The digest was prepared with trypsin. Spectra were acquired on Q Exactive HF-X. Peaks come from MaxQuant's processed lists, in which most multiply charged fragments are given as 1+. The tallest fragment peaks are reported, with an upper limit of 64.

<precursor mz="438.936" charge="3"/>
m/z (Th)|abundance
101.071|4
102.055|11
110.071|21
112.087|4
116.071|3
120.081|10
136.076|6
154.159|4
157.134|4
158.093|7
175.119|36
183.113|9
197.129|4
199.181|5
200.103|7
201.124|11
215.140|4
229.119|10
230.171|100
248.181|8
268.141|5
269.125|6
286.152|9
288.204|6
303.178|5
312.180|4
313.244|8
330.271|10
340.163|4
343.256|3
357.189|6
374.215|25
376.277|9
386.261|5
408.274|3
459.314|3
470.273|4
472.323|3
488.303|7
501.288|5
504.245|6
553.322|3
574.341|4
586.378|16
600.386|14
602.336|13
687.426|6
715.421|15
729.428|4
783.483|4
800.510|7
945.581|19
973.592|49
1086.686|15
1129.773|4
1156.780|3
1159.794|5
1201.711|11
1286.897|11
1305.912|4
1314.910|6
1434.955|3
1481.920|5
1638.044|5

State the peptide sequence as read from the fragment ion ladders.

Neutral mass 1313.786 Da (precursor m/z 438.936, 3+).

y ions, from the C-terminus, starting at water plus a proton (19.018):
y1 175.119: +156.101 = R
y2 303.178: +128.059 = Q
y3 374.215: +71.037 = A
y5 600.386: +226.171 = a mass that would fit L/I + L/I
y6 729.428: +129.042 = E
y7 1086.686: +357.258 = K(+229.16)
y8 1201.711: +115.025 = D
Spacing between the final y ion and MH+: 113.08 = L/I

b-ion ladder, read starting at the N-terminus, from a single proton (1.007):
b2 229.119: +228.112 = a gap consistent with D + L/I, or E + V, or M + P
b3 586.378: +357.259 = K(+229.16)
b4 715.421: +129.043 = E

Partial sequence: LDK(tmt)E<226.171>AQR. Read L as L or I.

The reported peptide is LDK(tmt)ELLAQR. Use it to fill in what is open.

LL weighs 226.168, for the gap of 226.171.
Its calculated mass is 1313.787 Da, and the precursor gives 1313.786.

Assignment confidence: near certain, 99%
Peaks accounted for: 175.119 [y1], 303.178 [y2], 374.215 [y3], 600.386 [y5], 729.428 [y6], 1086.686 [y7], 1201.711 [y8], 229.119 [b2], 586.378 [b3], 715.421 [b4], 158.093 [y1-NH3], 286.152 [y2-NH3], 357.189 [y3-NH3], 470.273 [y4-NH3], 201.124 [a2], 687.426 [a4], 602.336 [internal DK(tmt)E], 101.071 [immonium Q], 102.055 [immonium E], 112.087 [immonium R-NH3], 230.171 [whole tag]